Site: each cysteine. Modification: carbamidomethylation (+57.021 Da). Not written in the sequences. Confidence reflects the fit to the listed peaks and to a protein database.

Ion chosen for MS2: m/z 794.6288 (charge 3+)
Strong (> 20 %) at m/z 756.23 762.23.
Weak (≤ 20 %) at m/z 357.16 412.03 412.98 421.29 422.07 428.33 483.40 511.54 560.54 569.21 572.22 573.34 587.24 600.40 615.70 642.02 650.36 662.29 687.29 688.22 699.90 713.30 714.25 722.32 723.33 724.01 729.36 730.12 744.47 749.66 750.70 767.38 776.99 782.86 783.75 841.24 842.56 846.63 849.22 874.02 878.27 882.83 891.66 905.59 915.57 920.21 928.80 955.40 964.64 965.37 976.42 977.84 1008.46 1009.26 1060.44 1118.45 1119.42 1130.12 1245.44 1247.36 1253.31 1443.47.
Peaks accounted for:
y3 +PLK: 357.16
y4 +A: 428.33
y6 +GD: 600.40
y8 +GS: 744.47
y9++ +P: 421.29
y10 +S(ph): 1008.46
y11++ +E: 569.21
y13++ +AD: 662.29
b11: 1245.44
b18++: 977.84
b21++ +APL: 1118.45
b6-H3PO4: 587.24
b13-H3PO4: 1443.47
b13-H3PO4++: 722.32
b16-H2O++: 882.83
b18-H3PO4++: 928.80
b19-H3PO4++: 964.64
p-H3PO4+++: 762.23
y10 M+1: 1009.26
Putative peptide: SGS(ph)EDEMKDADES(ph)PGSGDAPLK
Certainty: 0.75
Alternative assignments: S(ph)GSEDEMKDADES(ph)PGSGDAPLK (prob. 0.25)
Species: Mus musculus

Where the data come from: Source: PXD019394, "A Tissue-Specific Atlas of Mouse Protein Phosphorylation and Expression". The sample is from Mus musculus. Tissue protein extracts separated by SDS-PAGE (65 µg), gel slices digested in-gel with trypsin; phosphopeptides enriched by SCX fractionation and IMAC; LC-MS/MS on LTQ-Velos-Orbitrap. Conditions of this sample: run type: fraction series; material: testis; extract: phosphopeptides, SCX-IMAC enrichment; fraction: 6. Proteolysis was carried out with trypsin. Precursor fragmentation: CID. Fragment masses are of low resolution, good to about 0.5 m/z.